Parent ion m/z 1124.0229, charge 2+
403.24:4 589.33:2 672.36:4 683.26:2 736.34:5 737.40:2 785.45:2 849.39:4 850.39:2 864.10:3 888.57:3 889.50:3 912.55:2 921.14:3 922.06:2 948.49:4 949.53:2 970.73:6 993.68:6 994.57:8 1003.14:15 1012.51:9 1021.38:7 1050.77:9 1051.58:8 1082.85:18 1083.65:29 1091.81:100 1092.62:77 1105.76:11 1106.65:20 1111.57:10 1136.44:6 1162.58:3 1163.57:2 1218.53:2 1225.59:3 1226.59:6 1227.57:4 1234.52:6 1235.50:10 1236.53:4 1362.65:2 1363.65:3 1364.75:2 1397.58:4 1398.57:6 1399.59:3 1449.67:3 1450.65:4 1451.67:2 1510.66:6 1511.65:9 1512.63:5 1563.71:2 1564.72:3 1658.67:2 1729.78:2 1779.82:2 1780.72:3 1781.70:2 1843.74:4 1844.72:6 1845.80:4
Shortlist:
1) LEYNYNSHN(deam)VYIM(ox)ADKQK - fairly confident, 85%
2) LEYNYN(deam)SHNVYIM(ox)ADKQK - doubtful, 10%
Localization is not certain.
Formula: C99H147N25O33S
Monoisotopic mass: 2246.0314 Da
Mass error: -0.1 ppm
Bonds covered: 13 of 17
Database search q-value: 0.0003
Protein: Green fluorescent protein (GFP, P42212)
Protein positions: 141-158
Order not fixed by the main ion series: L1-E2, Y3-Y5, K16-Q17
Marked peaks for the first candidate: y3 = 403.24, y5 = 589.33, b5 = 683.26, y6 = 736.34, y6 iso1 = 737.40, y7 = 849.39, y7 iso1 = 850.39, y16++ = 1003.14, y8 = 1012.51, b8 = 1021.38, b17++ = 1050.77, y9 = 1111.57, b9 = 1136.44, b10-NH3 = 1218.53, y10 = 1226.59, y10 iso1 = 1227.57, b10 = 1235.50, b10 iso1 = 1236.53, y11 = 1363.65, y11 iso1 = 1364.75, b11 = 1398.57, b11 iso1 = 1399.59, y12 = 1450.65, y12 iso1 = 1451.67, b12 = 1511.65, b12 iso1 = 1512.63, y13 = 1564.72, b13 = 1658.67, b14 = 1729.78, b15 = 1844.72, b15 iso1 = 1845.80

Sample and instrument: The sample is from Homo sapiens. Peptides were generated by digestion with trypsin. Instrument = LTQ Orbitrap Velos. Fragments were measured at unit resolution, so match them within 0.5 m/z.